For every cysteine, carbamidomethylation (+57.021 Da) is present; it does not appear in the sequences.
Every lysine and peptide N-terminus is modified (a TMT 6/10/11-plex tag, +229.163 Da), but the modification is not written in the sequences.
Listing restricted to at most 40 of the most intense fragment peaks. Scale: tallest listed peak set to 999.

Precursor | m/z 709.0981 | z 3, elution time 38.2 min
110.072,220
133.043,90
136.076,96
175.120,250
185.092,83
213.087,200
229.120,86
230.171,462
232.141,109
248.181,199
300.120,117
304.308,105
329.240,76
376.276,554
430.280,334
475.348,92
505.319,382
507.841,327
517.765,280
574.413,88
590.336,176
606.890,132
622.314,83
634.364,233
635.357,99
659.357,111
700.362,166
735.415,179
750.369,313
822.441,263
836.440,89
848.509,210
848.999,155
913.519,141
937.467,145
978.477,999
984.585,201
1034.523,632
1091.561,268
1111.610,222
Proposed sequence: SLQVKPTPALSDGVVR
Certainty: 90%
Alternatives: none in contention
Monoisotopic mass: 2124.2672 Da | Precursor error: +2.5 ppm | Intensity explained: 19% | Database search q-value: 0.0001 | Source protein: G-rich sequence factor 1 (Grsf1, A0A8I6G4I5) | Protein positions: 383-398 | Taxon: Rattus norvegicus | Measured neutral mass: 2124.272 Da | Order taken from the database: S1-K5, P6-T7, P8-D12, G13-V15
What each peak is: {"y1": 175.120, "whole tag": 230.171, "b5++": 507.841, "b7++": 606.890, "b12++": 848.509, "y9": 913.519, "y11": 1111.610}

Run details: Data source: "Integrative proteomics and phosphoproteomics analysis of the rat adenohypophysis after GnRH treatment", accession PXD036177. The origin of the sample is Rattus norvegicus. Recorded for this sample: material: adenohypophysis; multiplexed conditions: negative control and GnRH (gonadorelin) treated. Protein digestion was performed with trypsin. Instrument: Q Exactive HF; fragmentation: HCD.